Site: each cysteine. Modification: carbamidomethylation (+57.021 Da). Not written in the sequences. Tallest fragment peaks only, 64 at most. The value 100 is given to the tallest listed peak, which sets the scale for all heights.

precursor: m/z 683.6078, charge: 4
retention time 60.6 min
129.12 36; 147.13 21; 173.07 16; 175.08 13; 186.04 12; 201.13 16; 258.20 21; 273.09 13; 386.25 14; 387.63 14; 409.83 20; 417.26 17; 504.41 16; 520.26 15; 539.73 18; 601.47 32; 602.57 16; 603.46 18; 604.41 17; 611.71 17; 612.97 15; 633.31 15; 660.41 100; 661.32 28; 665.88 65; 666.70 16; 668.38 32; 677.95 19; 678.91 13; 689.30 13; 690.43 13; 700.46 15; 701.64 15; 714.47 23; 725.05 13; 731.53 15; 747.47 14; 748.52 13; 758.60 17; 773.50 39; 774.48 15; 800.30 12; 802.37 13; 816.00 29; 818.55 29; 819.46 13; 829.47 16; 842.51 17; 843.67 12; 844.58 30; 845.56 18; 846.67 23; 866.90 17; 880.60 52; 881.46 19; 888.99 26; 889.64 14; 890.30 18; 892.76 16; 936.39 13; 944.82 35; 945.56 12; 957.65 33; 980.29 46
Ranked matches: {"KDFELNALN[Deamidated]ARIEDEQALGSQLQK": 0.55, "KDFELN[Deamidated]ALNARIEDEQALGSQLQK": 0.35}
Positional isomers that this scan does not fully resolve.
Source protein: Myosin-7 (MYH7, P12883) | Protein positions: 1083-1106 | Precursor neutral mass: 2730.402 Da
Ion assignments (top candidate):
m/z 129.12: y1-18
m/z 147.13: y1
m/z 258.20: y2-17
m/z 409.83: b7(2+)
m/z 520.26: b4
m/z 601.47: y16(3+)
m/z 603.46: y5
m/z 633.31: b5
m/z 660.41: y6
m/z 661.32: y6 13C
m/z 747.47: b6
m/z 758.60: b13(2+)
m/z 773.50: y7
m/z 774.48: y7 13C
m/z 816.00: b14(2+)
m/z 818.55: b7
m/z 819.46: b7 13C
m/z 844.58: y8
m/z 845.56: y8 13C
m/z 880.60: b15(2+)
m/z 944.82: b16(2+)
m/z 957.65: y17(2+)
m/z 980.29: b17(2+)

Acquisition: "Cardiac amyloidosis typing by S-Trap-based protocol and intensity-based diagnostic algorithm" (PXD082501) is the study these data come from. This one is from Homo sapiens. Proteins were cut into peptides with trypsin. Acquisition: HCD on Orbitrap Fusion. Fragment tolerance: 0.5 m/z.